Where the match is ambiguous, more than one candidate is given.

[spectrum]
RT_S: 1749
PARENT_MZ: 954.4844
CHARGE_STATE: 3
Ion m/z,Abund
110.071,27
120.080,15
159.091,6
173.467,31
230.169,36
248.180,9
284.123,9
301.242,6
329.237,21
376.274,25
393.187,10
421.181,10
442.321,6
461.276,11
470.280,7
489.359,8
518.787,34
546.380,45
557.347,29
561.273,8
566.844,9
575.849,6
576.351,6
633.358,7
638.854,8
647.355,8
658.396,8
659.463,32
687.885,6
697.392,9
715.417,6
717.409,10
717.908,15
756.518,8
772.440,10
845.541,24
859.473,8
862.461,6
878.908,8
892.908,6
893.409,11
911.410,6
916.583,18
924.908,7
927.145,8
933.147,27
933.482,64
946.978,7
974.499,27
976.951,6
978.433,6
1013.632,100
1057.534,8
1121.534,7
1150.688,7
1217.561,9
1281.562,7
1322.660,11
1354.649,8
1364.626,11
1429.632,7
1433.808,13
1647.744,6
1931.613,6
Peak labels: 376.27 y1 +K[TMT6plex]; 489.36 y2 +L; 546.38 y3 +G; 659.46 y4 +L; 845.54 y5 +W; 916.58 y6 +A; 1013.63 y7 +P; 1150.69 y8 +H; 575.85 y8(2+); 633.36 y9(2+) +D; 1433.81 y11 +PA; 717.41 y11(2+); 329.24 b1 +[TMT6plex]-V; 442.32 b2 +L; 557.35 b3 +D; 658.40 b4 +T; 715.42 b5 +G; 772.44 b6 +G; 859.47 b7 +S; 974.50 b8 +D; 1121.53 b9 +M[Oxidation]; 1281.56 b10 +C[Carbamidomethyl]; 924.91 b15(2+); 1057.53 b9-CH4SO; 1217.56 b10-CH4SO; 1364.63 b11-CH4SO; 1647.74 b14-CH4SO; 301.24 a1; 933.15 precursor-CH4SO(3+); 284.12 int(PAD); 421.18 int(PADH); 110.07 imm H; 120.08 imm F; 159.09 imm W; 230.17 intact tag; 576.35 y8(2+) M+1; 717.91 y11(2+) M+1; 933.48 precursor-CH4SO(3+) M+1
Hits:
- [TMT6plex]-VLDTGGSDM[Oxidation]C[Carbamidomethyl]FPADHPAWLGLK[TMT6plex]	high
PTMs: a TMT 6/10/11-plex tag on the N-terminus, oxidation on M9, carbamidomethylation on C10 and a TMT 6/10/11-plex tag on K22
Elemental formula: C122[13C]8H199N29[15N]2O37S2
Calculated monoisotopic mass: 2860.4294 Da
Precursor mass error: +0.7 ppm
Bond coverage: 20 of 21
Protein's organism: Chaetomium thermophilum

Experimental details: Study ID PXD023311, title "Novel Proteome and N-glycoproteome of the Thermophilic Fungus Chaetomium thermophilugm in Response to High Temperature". Source organism: Thermochaetoides thermophila. The sample: strain: CGMCC 3.17990; material: mycelium; medium: CCM medium; time: 3 days growth; temperature: 30, 50 and 55 °C mixed in one TMT set; fraction: 7. Digestion: trypsin. Peptides were fragmented with HCD and the spectra were recorded on Q Exactive Plus.